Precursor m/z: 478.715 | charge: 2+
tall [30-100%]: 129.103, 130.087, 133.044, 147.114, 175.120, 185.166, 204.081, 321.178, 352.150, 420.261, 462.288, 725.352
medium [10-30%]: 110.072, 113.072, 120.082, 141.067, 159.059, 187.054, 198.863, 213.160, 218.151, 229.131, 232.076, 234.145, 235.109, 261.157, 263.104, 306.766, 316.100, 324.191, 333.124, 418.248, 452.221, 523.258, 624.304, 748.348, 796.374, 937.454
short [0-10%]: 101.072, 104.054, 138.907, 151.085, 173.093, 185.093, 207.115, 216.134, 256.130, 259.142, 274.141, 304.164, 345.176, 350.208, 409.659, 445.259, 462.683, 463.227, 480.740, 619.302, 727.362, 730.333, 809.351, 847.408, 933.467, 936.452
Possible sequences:
  C[+57.0215]ATTAMSSK (confidence 99%)
Calculated mass: 955.4103 Da
Bond coverage: 7 of 8
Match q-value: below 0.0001
Protein: T-complex protein 1 subunit eta (CCT7, Q59YH4)
Protein positions: 164-172
Order not fixed by the main ion series: C1-A2
Fragment annotation: 204.081 (a2); 129.103 (y1-H2O); 147.114 (y1); 133.044 (a1); 725.352 (y7); 130.087 (y1-NH3); 321.178 (y3); 232.076 (b2); 234.145 (y2); 452.221 (y4); 523.258 (y5); 624.304 (y6); 333.124 (b3); 256.130 (int(ATT-H2O)); 274.141 (int(ATT)); 216.134 (y2-H2O); 104.054 (immonium M); 345.176 (int(ATTA))

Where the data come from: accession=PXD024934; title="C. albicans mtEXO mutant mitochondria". Derived from Candida albicans. Conditions of this sample: material: isolated mitochondria; extract: FASP trypsin digest. Digestion was done with trypsin. Instrument = LTQ Orbitrap Elite; fragmentation = HCD.